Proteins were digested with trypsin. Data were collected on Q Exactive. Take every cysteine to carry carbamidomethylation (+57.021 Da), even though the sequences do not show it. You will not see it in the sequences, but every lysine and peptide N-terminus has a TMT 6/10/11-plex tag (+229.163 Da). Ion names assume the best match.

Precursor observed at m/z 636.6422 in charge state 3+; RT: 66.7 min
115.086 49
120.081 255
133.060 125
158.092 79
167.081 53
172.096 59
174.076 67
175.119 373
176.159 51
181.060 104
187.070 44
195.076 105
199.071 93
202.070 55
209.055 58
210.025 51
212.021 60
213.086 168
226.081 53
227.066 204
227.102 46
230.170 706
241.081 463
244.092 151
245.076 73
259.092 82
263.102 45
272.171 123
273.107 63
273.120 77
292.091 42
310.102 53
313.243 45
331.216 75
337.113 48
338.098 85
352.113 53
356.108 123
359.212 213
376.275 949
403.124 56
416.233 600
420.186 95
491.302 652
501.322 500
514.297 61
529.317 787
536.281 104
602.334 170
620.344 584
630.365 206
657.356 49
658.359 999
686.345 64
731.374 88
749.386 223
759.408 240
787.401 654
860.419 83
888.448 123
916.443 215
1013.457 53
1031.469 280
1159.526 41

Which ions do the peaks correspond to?
658.359 b4; 376.275 y1; 529.317 b3; 230.170 tag ion; 787.401 b5; 491.302 y2; 416.233 b2; 620.344 y3; 501.322 a3; 241.081 internal EE-H2O; 1031.469 b7; 759.408 a5; 749.386 y4; 916.443 b6; 359.212 b1; 630.365 a4; 227.066 internal ED-H2O; 602.334 y3-H2O; 244.092 internal DQ; 888.448 a6; 731.374 y4-H2O; 860.419 y5-NH3; 259.092 internal EE; 331.216 a1; 245.076 internal ED; 1013.457 b7-H2O; 1159.526 b8

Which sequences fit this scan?
EGIEEEDQEEDK
Probability correct: 99%

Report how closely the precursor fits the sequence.
The theoretical value, m/z 636.6423, yields a relative error of -0.1 ppm.

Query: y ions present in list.
y1, y2, y3 and y4.

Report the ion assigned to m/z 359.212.
The ion observed at m/z 359.212 is b1. It represents the first residue (E), charge 1+.

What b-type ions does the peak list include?
b1, b2, b3, b4, b5, b6, b7 and b8.